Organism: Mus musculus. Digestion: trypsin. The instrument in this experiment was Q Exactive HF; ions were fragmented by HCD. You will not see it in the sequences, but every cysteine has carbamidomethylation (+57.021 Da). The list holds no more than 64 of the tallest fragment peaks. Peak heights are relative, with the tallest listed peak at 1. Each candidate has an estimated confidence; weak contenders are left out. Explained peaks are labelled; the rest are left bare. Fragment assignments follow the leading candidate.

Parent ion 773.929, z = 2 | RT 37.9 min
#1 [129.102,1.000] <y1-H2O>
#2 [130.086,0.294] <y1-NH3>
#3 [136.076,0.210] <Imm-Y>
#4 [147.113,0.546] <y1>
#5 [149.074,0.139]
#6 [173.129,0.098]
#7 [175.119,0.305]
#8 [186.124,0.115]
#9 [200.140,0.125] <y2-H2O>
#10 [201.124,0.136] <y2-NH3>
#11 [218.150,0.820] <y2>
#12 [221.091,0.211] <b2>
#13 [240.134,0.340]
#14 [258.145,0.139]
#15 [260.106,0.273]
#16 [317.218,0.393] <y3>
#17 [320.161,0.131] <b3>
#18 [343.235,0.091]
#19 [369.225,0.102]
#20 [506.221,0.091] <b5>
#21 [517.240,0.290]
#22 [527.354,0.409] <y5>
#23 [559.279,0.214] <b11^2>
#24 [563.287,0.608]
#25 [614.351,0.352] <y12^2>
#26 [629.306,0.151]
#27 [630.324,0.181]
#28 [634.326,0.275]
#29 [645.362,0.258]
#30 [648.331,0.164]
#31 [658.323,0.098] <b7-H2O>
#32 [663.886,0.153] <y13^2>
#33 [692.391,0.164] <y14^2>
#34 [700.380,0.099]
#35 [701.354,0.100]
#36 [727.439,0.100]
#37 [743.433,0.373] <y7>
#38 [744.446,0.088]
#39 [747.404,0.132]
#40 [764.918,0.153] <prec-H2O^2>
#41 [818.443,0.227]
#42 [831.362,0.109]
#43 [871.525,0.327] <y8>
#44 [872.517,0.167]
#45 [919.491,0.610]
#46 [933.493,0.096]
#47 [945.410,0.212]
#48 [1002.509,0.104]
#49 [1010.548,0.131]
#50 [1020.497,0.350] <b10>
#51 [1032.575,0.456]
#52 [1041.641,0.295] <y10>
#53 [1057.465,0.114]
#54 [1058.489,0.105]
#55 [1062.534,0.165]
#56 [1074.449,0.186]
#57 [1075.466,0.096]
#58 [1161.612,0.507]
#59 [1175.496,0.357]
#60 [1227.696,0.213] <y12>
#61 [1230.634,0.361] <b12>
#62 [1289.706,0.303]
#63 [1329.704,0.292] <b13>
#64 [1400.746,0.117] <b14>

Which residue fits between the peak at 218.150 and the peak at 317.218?
They sit 99.068 apart, and that matches valine (V) (residue mass 99.068).

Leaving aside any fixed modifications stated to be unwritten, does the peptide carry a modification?
No, there is none to report.

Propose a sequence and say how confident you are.
YGVGEGLKSEPIVAK
Confidence in the match: 99%
Probable co-eluting peptide: MQKEITALAPSTMK (2+), giving b2 at 260.106 | b4 at 517.240 | y5 at 563.287 | b5 at 630.324 | y6 at 634.326 | y7 at 747.404 | y8 at 818.443 | y9 at 919.491 | y10 at 1032.575 | y11 at 1161.612 | y12 at 1289.706